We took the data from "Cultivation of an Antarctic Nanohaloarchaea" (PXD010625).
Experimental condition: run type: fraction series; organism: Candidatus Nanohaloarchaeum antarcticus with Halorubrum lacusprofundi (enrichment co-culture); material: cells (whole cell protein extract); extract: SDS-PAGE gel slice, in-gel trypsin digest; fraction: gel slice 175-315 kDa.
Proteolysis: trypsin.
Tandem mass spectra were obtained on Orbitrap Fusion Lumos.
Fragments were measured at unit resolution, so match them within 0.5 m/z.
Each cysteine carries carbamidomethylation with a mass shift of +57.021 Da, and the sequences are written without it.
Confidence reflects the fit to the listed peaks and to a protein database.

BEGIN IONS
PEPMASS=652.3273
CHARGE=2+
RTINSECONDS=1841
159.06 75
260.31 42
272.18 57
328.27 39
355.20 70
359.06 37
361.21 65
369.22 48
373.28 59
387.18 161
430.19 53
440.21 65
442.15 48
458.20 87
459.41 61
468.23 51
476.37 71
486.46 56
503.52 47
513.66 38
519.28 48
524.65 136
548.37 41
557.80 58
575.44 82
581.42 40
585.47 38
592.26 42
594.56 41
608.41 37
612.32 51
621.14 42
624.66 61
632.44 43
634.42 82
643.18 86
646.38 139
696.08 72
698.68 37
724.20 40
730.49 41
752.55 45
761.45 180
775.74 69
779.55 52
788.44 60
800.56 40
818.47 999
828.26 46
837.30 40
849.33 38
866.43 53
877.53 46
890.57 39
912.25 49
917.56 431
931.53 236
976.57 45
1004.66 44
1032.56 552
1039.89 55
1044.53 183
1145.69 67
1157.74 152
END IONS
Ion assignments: 361.21: y3; 476.37: y4; 575.44: y5; 646.38: y6; 761.45: y7; 818.47: y8; 917.56: y9; 1032.56: y10; 1145.69: y11; 159.06: b2; 272.18: b3; 387.18: b4; 486.46: b5; 369.22: b4-H2O; 468.23: b5-H2O; 458.20: a5 or y4-H2O; 643.18: p-H2O²⁺
Match: SALDVGDAVDSVR
Probability: 99%
Mods: none
Formula: C53H90N16O22
Monoisotopic mass: 1302.6416 Da
Explained intensity: 53%
Bonds covered: 9 of 12
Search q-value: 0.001
Neutral mass: 1302.640 Da
Order not shown by the fragments: S1-A2, S11-R13